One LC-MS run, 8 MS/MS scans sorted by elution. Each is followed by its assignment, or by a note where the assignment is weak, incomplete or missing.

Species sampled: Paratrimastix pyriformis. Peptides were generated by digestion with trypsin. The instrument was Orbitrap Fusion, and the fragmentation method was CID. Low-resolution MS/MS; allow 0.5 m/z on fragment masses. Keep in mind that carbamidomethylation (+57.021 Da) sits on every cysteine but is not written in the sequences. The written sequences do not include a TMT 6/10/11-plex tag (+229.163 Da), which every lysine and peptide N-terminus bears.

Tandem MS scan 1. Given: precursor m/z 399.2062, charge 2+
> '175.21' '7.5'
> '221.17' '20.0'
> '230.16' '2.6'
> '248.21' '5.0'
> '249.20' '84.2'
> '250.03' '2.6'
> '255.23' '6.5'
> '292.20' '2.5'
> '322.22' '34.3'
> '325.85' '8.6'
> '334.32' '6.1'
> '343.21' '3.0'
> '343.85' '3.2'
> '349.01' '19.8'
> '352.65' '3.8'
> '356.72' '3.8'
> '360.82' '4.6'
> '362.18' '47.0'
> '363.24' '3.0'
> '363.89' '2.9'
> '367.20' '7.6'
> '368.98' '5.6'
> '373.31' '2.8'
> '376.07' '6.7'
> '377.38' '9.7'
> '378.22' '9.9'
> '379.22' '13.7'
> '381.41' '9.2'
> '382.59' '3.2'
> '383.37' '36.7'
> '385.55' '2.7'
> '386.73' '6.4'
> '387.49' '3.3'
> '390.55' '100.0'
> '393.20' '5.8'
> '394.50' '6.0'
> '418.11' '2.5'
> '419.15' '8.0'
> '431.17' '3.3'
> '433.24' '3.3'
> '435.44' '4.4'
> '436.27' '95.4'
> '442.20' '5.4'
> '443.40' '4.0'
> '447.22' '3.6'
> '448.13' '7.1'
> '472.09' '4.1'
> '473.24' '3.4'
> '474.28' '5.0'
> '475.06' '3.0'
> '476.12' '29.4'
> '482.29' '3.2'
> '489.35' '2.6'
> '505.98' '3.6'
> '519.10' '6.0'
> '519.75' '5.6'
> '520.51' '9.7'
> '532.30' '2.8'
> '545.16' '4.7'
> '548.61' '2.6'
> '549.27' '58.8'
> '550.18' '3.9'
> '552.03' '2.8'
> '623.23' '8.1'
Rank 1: unknown

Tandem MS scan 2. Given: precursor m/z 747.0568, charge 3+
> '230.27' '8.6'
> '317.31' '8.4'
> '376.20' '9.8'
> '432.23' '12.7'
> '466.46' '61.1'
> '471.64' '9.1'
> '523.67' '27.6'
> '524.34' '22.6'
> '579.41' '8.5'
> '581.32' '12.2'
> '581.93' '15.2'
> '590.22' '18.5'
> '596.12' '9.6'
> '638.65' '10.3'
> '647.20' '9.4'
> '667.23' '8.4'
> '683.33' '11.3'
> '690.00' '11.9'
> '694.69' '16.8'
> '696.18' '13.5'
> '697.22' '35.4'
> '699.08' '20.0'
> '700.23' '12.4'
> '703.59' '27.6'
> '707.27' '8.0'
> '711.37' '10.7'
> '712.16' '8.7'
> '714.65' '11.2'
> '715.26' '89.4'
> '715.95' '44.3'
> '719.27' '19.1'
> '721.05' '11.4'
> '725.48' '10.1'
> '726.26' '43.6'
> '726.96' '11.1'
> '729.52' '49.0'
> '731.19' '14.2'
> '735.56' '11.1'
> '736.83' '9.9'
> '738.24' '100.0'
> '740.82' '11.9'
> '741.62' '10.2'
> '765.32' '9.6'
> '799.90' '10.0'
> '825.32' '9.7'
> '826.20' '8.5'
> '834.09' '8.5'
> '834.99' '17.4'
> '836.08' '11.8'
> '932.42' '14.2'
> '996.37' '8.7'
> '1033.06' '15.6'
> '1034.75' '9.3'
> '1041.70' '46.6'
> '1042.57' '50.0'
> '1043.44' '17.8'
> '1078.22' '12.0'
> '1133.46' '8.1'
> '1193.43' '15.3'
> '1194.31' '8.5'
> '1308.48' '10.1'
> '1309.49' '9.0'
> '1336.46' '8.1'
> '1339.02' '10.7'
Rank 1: no peptide assigned

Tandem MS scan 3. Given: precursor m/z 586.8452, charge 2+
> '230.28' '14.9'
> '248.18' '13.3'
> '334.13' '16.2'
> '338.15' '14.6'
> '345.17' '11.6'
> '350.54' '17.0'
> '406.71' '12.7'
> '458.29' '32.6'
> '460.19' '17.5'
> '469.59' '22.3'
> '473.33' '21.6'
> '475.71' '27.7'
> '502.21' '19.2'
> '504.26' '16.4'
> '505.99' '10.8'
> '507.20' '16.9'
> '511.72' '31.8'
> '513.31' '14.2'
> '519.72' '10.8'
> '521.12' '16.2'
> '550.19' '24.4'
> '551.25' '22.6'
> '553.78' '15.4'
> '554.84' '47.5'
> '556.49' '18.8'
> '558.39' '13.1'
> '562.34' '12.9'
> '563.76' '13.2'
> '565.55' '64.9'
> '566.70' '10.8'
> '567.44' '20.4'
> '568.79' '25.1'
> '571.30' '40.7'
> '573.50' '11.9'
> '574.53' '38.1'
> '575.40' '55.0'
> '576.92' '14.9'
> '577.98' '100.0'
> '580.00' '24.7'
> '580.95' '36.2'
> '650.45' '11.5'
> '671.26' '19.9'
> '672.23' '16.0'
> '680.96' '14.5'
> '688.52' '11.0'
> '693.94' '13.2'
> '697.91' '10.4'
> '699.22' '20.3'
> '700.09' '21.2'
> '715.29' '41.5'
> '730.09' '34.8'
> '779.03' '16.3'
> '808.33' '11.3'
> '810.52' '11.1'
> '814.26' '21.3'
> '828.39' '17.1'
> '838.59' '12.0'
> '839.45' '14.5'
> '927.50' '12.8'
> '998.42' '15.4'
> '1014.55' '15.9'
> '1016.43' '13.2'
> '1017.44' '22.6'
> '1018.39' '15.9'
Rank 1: DQIEVLAR
Conf.: 70%
Runners-up: none found
Peak labels:
- parent-H2O(2+), 577.98
- b4, 715.29
- y4, 458.29
- b2, 473.33
- b5, 814.26
- y7, 828.39
- b7, 998.42
- a3, 558.39
- b6, 927.50
- b1, 345.17

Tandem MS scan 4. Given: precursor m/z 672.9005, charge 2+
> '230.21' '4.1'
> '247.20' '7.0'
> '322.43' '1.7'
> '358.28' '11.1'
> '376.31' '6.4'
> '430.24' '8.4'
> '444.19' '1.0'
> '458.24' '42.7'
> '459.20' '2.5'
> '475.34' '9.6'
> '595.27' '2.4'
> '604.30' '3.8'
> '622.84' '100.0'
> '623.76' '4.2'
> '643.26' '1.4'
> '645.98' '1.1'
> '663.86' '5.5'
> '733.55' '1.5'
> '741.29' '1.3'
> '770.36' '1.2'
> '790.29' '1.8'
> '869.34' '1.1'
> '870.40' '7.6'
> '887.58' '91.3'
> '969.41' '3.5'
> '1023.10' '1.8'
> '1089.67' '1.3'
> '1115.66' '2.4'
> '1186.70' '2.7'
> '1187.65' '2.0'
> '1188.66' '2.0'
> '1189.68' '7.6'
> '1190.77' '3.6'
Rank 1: no reliable match

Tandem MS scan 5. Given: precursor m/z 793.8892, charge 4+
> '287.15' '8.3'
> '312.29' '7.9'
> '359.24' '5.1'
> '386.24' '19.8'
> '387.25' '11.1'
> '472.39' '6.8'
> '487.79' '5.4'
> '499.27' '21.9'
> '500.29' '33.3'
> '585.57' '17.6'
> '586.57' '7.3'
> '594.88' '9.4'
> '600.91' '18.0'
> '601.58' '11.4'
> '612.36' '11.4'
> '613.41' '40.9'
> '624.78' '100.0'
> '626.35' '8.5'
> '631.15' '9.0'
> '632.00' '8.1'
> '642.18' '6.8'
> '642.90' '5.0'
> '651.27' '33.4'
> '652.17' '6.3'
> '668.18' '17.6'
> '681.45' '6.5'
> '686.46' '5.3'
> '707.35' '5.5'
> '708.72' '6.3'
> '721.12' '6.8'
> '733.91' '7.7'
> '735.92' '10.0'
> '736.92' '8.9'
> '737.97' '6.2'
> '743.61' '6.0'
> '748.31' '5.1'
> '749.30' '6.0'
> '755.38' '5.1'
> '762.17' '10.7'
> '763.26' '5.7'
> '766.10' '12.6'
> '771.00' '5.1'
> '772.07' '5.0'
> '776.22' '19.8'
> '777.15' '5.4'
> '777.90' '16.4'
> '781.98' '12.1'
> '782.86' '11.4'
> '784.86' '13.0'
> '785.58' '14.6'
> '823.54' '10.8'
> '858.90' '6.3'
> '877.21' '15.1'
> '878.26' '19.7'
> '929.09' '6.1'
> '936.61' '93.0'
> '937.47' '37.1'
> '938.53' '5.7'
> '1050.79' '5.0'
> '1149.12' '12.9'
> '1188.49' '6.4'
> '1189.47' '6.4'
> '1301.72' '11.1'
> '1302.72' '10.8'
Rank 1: DGSDTATPVDIPEGDLCPPGHYCLK
Conf.: 90%
Runners-up: none found
Error: +0.6 ppm
Explained intensity: 41%
Protein's organism: Paratrimastix pyriformis
Order not fixed by the main ion series: D1-A6, P8-D10, P12-C17, P18-K25
Peak labels:
- y14(3+), 624.78
- y14(2+), 936.61
- b11(2+), 651.27
- b6, 776.22
- y8(2+), 600.91
- b7, 877.21
- y18(3+), 766.10
- b11, 1301.72
- y12(2+) or y20(3+), 823.54
- b11 isotope, 1302.72
- b10(2+), 594.88
- y3-H2O, 631.15
- b10, 1188.49
- b6 isotope, 777.15
- b13-H2O(2+), 755.38
- y1-NH3, 359.24

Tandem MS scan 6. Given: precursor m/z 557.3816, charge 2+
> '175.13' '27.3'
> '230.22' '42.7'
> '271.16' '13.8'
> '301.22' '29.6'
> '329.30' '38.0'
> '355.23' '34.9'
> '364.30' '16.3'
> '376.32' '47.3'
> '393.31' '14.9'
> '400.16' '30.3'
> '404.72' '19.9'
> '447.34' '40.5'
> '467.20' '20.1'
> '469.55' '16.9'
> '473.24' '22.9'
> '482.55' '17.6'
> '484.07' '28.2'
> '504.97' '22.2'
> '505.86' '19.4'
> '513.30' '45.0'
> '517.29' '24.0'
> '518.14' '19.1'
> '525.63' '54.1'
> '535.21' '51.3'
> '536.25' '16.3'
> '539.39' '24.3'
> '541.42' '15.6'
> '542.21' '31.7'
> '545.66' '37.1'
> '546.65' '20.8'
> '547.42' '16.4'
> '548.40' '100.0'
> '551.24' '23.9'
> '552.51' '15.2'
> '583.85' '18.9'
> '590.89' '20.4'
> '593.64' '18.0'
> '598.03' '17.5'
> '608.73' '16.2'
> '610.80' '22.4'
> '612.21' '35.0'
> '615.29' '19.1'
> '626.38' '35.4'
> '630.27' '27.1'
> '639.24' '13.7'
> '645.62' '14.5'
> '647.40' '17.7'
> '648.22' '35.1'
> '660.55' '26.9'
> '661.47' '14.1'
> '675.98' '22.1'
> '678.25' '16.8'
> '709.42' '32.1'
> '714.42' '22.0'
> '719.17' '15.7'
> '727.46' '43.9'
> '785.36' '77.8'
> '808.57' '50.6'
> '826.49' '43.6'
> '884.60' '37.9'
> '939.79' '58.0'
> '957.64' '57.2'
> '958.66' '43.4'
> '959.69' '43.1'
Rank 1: VALLTVLR
Conf.: 95%
Runners-up: none found
Error: +0.2 ppm
Explained intensity: 29%
Protein's organism: Paratrimastix pyriformis
Order not fixed by the main ion series: none
Peak labels:
- parent-H2O(2+), 548.40
- y7, 785.36
- b3, 513.30
- b5, 727.46
- b6, 826.49
- b1, 329.30
- b4, 626.38
- b5-H2O, 709.42
- b2, 400.16
- a1, 301.22
- y1, 175.13
- y6, 714.42
- y7(2+), 393.31
- y2-NH3, 271.16

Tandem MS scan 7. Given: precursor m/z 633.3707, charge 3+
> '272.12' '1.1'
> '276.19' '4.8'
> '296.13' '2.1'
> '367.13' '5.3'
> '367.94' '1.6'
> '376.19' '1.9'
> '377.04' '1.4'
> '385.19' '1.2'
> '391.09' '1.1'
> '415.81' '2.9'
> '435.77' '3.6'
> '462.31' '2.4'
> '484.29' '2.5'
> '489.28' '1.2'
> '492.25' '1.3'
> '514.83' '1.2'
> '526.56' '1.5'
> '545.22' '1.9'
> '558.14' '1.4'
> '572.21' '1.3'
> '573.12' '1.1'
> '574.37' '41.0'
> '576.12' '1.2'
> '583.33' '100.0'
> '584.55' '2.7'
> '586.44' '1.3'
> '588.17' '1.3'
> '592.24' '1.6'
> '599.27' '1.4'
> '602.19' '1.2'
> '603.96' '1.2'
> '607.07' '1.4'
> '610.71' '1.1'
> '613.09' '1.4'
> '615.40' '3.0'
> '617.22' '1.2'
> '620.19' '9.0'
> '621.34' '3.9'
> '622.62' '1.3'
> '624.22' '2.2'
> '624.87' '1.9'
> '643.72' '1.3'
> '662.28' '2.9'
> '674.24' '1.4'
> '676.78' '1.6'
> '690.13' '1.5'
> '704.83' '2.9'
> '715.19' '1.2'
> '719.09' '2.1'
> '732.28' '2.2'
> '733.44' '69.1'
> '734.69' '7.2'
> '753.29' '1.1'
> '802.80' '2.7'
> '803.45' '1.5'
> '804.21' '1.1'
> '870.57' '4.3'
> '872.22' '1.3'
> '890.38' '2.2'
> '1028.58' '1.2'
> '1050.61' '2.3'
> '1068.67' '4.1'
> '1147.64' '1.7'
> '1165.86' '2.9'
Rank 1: AFTALPPTPVVLADTR
Conf.: 98%
Runners-up: none found
Error: +1.4 ppm
Explained intensity: 73%
Protein's organism: Paratrimastix pyriformis
Order not fixed by the main ion series: A1-A4, P7-T8, P9-L12, A13-D14, T15-R16
Peak labels:
- y11(2+), 583.33
- b5, 733.44
- y11-H2O(2+), 574.37
- b4, 620.19
- y2, 276.19
- y8, 870.57
- y10, 1068.67
- b4 isotope, 621.34
- y8(2+), 435.77
- y11, 1165.86
- y4, 462.31
- y10-H2O, 1050.61
- b12(2+), 719.09

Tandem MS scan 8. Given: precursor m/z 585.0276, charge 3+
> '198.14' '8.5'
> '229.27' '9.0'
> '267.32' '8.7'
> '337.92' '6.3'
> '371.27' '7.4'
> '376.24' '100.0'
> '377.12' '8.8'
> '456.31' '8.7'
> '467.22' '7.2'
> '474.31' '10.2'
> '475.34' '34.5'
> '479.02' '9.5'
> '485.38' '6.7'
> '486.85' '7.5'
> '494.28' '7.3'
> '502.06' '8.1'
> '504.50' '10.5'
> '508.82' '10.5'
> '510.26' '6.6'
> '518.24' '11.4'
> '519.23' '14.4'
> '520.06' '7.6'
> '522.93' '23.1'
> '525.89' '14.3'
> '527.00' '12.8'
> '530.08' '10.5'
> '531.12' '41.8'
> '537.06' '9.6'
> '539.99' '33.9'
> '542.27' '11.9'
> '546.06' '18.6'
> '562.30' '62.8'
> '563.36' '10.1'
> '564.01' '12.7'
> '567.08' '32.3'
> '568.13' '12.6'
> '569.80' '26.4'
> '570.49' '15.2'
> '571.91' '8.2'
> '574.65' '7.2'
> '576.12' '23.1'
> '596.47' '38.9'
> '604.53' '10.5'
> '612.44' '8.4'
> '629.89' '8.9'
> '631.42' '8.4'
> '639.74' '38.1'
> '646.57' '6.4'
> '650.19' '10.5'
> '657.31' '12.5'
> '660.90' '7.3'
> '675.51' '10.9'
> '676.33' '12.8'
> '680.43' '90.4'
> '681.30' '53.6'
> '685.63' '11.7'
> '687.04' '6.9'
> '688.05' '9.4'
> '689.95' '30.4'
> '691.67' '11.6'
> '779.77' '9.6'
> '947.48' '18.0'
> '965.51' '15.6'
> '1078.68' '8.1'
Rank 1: LFSPFGSLISVK
Conf.: 90%
Runners-up: none found
Error: +1.0 ppm
Explained intensity: 43%
Protein's organism: Paratrimastix pyriformis
Order not fixed by the main ion series: L1-F5, G6-S7
Peak labels:
- y1, 376.24
- b11-H2O(2+), 680.43
- y3, 562.30
- b9(2+), 596.47
- b10(2+), 639.74
- y2, 475.34
- b8(2+), 539.99
- b7-H2O, 947.48
- b7, 965.51
- y4, 675.51
- b7-H2O(2+), 474.31
- y3 isotope, 563.36
- y1 isotope, 377.12
- b8, 1078.68
- y7(2+), 467.22